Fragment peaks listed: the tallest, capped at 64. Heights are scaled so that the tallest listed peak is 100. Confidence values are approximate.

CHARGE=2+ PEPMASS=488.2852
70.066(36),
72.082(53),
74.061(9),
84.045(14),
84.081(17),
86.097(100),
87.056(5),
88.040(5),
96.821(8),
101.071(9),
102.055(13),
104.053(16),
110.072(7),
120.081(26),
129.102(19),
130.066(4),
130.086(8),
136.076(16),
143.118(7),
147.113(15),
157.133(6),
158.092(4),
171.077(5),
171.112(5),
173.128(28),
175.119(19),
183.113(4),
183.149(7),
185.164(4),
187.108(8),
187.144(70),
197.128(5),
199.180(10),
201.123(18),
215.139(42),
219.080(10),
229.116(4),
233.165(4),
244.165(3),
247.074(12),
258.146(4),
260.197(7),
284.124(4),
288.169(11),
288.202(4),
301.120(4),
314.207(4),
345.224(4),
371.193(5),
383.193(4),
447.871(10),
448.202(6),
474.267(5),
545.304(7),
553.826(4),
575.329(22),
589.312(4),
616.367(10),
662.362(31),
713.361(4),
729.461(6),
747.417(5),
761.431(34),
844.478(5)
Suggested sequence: TLVSPFVGR - fairly high, 95%
Modified residues: none
Molecular formula: C45H74N12O12
Calculated mass: 974.5549 Da
Matched intensity: 55%
Backbone bonds with an ion: 4 of 8
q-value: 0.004
Stretches of unproven order: T1-L2, P5-G8
Assignments:
70.066(36) immonium P,
72.082(53) immonium V,
74.061(9) a1+,
84.045(14) ?,
84.081(17) ?,
86.097(100) immonium L/I,
87.056(5) ?,
88.040(5) ?,
96.821(8) ?,
101.071(9) ?,
102.055(13) ?,
104.053(16) ?,
110.072(7) ?,
120.081(26) immonium F,
129.102(19) ?,
130.066(4) ?,
130.086(8) ?,
136.076(16) ?,
143.118(7) ?,
147.113(15) ?,
157.133(6) ?,
158.092(4) y1-NH3+,
171.077(5) ?,
171.112(5) ?,
173.128(28) ?,
175.119(19) y1+,
183.113(4) ?,
183.149(7) ?,
185.164(4) ?,
187.108(8) int. VS,
187.144(70) a2+,
197.128(5) b2-H2O+,
199.180(10) ?,
201.123(18) ?,
215.139(42) b2+,
219.080(10) ?,
229.116(4) ?,
233.165(4) ?,
244.165(3) ?,
247.074(12) ?,
258.146(4) ?,
260.197(7) ?,
284.124(4) ?,
288.169(11) y5++,
288.202(4) ?,
301.120(4) ?,
314.207(4) b3+,
345.224(4) ?,
371.193(5) ?,
383.193(4) ?,
447.871(10) ?,
448.202(6) ?,
474.267(5) ?,
545.304(7) ?,
553.826(4) ?,
575.329(22) y5+,
589.312(4) ?,
616.367(10) ?,
662.362(31) y6+,
713.361(4) ?,
729.461(6) ?,
747.417(5) ?,
761.431(34) y7+,
844.478(5) ?

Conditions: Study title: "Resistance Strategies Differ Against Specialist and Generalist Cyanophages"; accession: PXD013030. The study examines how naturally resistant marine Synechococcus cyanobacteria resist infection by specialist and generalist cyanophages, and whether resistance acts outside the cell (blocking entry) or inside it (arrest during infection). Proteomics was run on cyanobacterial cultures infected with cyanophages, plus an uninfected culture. Sample conditions: organism: Synechococcus; treatment: uninfected. Protease: trypsin. The instrument was Q Exactive, and the fragmentation method was HCD.